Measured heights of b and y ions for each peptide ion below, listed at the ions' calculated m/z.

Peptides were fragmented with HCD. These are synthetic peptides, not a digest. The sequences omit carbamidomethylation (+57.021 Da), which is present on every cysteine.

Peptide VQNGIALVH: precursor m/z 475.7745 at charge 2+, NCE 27
156.077=50 <y1>
228.134=59 <b2>
255.145=20 <y2>
342.177=5 <b3>
362.211=3 <y7^2+>
368.229=9 <y3>
399.199=3 <b4>
426.240=12 <y8^2+>
439.266=29 <y4>
552.350=7 <y5>
609.372=24 <y6>
696.404=1 <b7>
723.415=100 <y7>
851.473=3 <y8>

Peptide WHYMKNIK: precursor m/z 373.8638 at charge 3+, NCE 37
147.113=100 <y1>
260.197=24 <y2>
324.146=61 <b2>
374.240=33 <y3>
467.252=7 <y7^2+>
487.209=31 <b3>
502.335=12 <y4>
618.249=15 <b4>
633.375=8 <y5>
796.439=6 <y6>

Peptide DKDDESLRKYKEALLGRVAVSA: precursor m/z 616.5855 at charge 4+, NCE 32
177.087=100 <y2>
244.129=15 <b2>
276.155=2 <y3>
359.156=10 <b3>
460.237=4 <b11^3+>
474.183=9 <b4>
503.251=11 <b12^3+>
526.930=23 <b13^3+>
564.625=43 <b14^3+>
602.320=24 <b15^3+>
621.039=4 <y17^3+>
625.804=3 <b10^2+>
659.383=66 <y7>
664.053=6 <y18^3+>
673.360=12 <b17^3+>
689.852=15 <b11^2+>
702.395=7 <y19^3+>
706.383=14 <b18^3+>
730.062=92 <b19^3+>
740.738=37 <y20^3+>
763.085=58 <b20^3+>
772.468=66 <y8>
789.892=12 <b13^2+>
792.096=29 <b21^3+>
846.434=15 <b14^2+>
885.552=18 <y9>
956.589=9 <y10>
1009.537=3 <b17^2+>
1085.631=4 <y11>
1094.590=15 <b19^2+>

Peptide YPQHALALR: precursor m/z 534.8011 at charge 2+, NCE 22
175.119=10 <y1>
261.123=14 <b2>
340.714=4 <y6^2+>
359.240=4 <y3>
389.182=12 <b3>
404.743=43 <y7^2+>
453.269=100 <y8^2+>
472.324=12 <y4>
543.361=24 <y5>
597.278=8 <b5>
680.420=36 <y6>
710.362=2 <b6>
808.479=26 <y7>
894.483=4 <b8>

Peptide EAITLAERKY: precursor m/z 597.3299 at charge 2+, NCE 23
182.081=33 <y1>
201.087=38 <b2>
310.176=10 <y2>
314.171=25 <b3>
415.219=23 <b4>
440.748=31 <y7^2+>
466.277=23 <y3>
497.290=72 <y8^2+>
506.793=14 <b9^2+>
528.303=11 <b5>
532.809=17 <y9^2+>
595.320=25 <y4>
599.340=8 <b6>
666.357=78 <y5>
728.383=8 <b7>
779.441=55 <y6>
880.489=100 <y7>
884.484=7 <b8>
993.573=20 <y8>

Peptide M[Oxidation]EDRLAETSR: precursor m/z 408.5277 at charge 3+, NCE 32
175.119=31 <y1>
182.103=4 <y3^2+>
262.151=26 <y2>
274.610=6 <b4^2+>
277.085=1 <b2>
331.152=1 <b5^2+>
363.199=82 <y3>
416.735=51 <y7^2+>
474.249=100 <y8^2+>
492.241=74 <y4>
538.770=71 <y9^2+>
548.213=8 <b4>
563.278=43 <y5>
661.297=3 <b5>
676.362=16 <y6>
732.334=3 <b6>

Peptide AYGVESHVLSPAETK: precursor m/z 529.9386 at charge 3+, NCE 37
147.113=42 <y1>
235.108=47 <b2>
248.160=100 <y2>
273.150=3 <y5^2+>
292.129=20 <b3>
377.203=16 <y3>
448.240=11 <y4>
491.272=31 <y9^2+>
534.788=22 <y10^2+>
545.293=99 <y5>
599.309=17 <y11^2+>
606.306=3 <b12^2+>
632.325=72 <y6>
648.843=9 <y12^2+>
677.354=59 <y13^2+>
745.409=92 <y7>
758.886=6 <y14^2+>
844.477=57 <y8>
981.536=19 <y9>
1068.568=14 <y10>
1197.611=6 <y11>

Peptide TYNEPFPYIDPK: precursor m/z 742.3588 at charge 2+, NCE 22
244.166=39 <y2>
265.118=22 <b2>
359.193=13 <y3>
379.161=13 <b3>
472.277=2 <y4>
488.761=10 <y8^2+>
508.204=43 <b4>
605.257=2 <b5>
610.303=14 <y10^2+>
635.340=1 <y5>
691.835=2 <y11^2+>
732.393=18 <y6>
752.325=7 <b6>
879.461=5 <y7>
976.514=100 <y8>
1012.441=2 <b8>
1105.556=11 <y9>
1125.525=6 <b9>
1219.599=24 <y10>
1240.552=14 <b10>

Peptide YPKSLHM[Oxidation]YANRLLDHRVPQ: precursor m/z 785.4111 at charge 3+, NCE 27
147.076=19 <y1>
244.129=19 <y2>
261.123=12 <b2>
389.218=19 <b3>
476.250=6 <b4>
589.334=12 <b5>
636.358=100 <y5>
741.402=6 <y12^2+>
814.920=12 <y13^2+>
859.938=50 <b14^2+>
883.449=25 <y14^2+>
939.991=12 <y15^2+>
983.507=38 <y16^2+>
1047.555=25 <y17^2+>

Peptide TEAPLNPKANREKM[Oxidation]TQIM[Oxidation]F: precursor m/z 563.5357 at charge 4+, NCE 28
166.086=21 <y1>
231.098=90 <b2>
302.135=13 <b3>
313.122=21 <y2>
426.206=2 <y3>
542.609=2 <y13^3+>
580.624=3 <y14^3+>
609.312=1 <b16^3+>
618.318=2 <y15^3+>
647.007=4 <b17^3+>
650.669=51 <y16^3+>
674.348=100 <y17^3+>
696.019=4 <b18^3+>
700.837=2 <y11^2+>
717.363=9 <y18^3+>
798.912=3 <b14^2+>
813.411=8 <y13^2+>
870.432=3 <y14^2+>
913.465=2 <b16^2+>
926.974=2 <y15^2+>
975.500=2 <y16^2+>

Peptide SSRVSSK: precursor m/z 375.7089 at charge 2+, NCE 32
147.113=100 <y1>
175.071=9 <b2>
234.145=22 <y2>
321.177=9 <y3>
331.172=33 <b3>
420.245=9 <y4>
430.241=17 <b4>
517.273=48 <b5>
604.305=49 <b6>
663.378=11 <y6>

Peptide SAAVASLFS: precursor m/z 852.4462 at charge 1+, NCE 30
159.076=15 <b2>
230.114=100 <b3>
253.118=35 <y2>
329.182=90 <b4>
366.202=3 <y3>
400.219=47 <b5>
487.251=37 <b6>
524.271=4 <y5>
600.335=14 <b7>
623.340=2 <y6>
747.404=5 <b8>